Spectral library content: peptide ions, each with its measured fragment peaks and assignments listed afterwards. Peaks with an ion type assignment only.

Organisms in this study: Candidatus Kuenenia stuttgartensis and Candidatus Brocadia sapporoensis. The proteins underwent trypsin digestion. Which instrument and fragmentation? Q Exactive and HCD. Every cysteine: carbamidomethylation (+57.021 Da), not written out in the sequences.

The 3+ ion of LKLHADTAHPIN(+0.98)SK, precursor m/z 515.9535
(110.072 | 80) imm. H
(129.103 | 100) y1-H2O
(130.087 | 12) y1-NH3
(147.113 | 15) y1
(216.137 | 4) y2-H2O
(234.145 | 28) y2
(242.187 | 7) b2
(326.173 | 11) PIN(+0.98) internal
(349.173 | 14) y3
(355.273 | 3) b3
(462.258 | 3) y4
(559.311 | 17) y5
(596.293 | 4) y11²⁺
(1054.522 | 4) y10
Confidence: 0.99